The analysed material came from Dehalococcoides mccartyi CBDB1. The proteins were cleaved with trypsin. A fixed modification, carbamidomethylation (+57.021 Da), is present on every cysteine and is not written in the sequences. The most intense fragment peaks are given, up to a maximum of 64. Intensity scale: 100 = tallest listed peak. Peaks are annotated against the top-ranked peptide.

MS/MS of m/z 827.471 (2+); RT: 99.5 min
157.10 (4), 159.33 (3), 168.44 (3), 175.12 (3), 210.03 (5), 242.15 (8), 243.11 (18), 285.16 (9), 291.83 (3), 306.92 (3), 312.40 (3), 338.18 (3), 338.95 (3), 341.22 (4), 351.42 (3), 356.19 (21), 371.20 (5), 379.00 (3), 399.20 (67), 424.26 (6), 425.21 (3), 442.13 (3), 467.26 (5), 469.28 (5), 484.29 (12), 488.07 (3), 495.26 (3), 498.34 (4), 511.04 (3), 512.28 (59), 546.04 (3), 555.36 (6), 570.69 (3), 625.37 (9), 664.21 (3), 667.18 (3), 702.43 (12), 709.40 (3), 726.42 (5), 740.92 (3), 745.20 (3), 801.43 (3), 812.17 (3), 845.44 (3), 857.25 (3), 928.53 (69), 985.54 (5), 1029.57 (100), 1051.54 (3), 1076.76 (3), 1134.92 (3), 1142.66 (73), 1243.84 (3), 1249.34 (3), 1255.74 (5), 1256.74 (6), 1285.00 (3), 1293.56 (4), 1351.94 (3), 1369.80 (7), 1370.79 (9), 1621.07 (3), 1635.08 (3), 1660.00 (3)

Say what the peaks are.
y1+	175.12
y4+	498.34
y5+	555.36
y6+	702.43
y8+	928.53
y9+	1029.57
y10+	1142.66
y11+	1255.74
b1+	157.10
b2+	285.16
b3+	399.20
b4+	512.28
b5+	625.37
b6+	726.42
b4-NH3+	495.26
a3+	371.20
a4+	484.29
int. QN	243.11
int. NLI	341.22
int. QNL	356.19
int. QNLI	469.28
y11+ M+1	1256.74

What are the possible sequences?
  [Carbamyl]-LQNLITPEFGPLIR: 90%

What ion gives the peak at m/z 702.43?
m/z 702.43 is identified as y6+, representing the last 6 residues (FGPLIR), charge 1+.

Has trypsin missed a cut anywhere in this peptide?
The peptide contains none.